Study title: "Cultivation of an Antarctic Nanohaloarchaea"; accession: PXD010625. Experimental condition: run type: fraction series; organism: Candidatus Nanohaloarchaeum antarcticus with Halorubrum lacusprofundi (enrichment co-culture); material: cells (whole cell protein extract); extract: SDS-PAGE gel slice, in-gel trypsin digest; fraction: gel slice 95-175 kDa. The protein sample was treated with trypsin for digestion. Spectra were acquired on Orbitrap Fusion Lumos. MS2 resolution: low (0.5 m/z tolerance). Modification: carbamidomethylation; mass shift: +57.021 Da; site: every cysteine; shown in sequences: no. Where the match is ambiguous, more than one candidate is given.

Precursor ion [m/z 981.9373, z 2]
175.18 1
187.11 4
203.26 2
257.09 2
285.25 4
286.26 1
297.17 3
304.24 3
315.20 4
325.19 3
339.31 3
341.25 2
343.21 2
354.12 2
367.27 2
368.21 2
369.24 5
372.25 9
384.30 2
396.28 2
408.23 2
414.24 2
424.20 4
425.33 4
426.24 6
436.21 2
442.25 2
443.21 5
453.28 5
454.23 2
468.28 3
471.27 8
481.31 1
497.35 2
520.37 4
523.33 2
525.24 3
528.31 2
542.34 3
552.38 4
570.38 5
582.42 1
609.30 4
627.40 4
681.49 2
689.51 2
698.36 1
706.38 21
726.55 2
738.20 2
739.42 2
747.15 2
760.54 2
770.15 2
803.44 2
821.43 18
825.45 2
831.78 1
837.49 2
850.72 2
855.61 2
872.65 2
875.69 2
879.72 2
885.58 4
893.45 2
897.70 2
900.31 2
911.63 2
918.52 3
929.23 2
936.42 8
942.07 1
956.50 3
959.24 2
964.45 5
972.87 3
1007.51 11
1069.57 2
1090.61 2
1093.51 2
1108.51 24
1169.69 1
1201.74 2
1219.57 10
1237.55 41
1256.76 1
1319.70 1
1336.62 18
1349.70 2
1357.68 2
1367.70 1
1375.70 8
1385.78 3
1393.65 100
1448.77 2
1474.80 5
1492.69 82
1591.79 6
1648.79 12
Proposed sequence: GEQGVVGVETADDWSEER
Chance of being right: 0.99
Next best: none
Chemical formula: C81H123N23O34
Monoisotopic mass: 1961.8603 Da
Error: -0.1 ppm
Bond coverage: 15 of 17
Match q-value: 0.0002
Order taken from the database: G1-E2, S15-E16
Fragment assignments:
* 1393.65 = y12
* 1492.69 = y13
* 1237.55 = y10
* 1108.51 = y9
* 706.38 = y5
* 821.43 = y6
* 1336.62 = y11
* 1648.79 = y15
* 1007.51 = y8
* 1219.57 = y10-H2O
* 372.25 = b4
* 471.27 = b5
* 936.42 = y7
* 1375.70 = y12-H2O
* 1591.79 = y14
* 443.21 = a5
* 1474.80 = y13-H2O
* 453.28 = b5-H2O
* 570.38 = b6
* 315.20 = b3
* 520.37 = y4
* 187.11 = b2
* 552.38 = b6-H2O
* 609.30 = b7-H2O
* 627.40 = b7
* 542.34 = a6
* 304.24 = y2
* 956.50 = b10
* 918.52 = y7-H2O
* 297.17 = b3-H2O
* 726.55 = b8
* 1090.61 = y9-H2O
* 175.18 = y1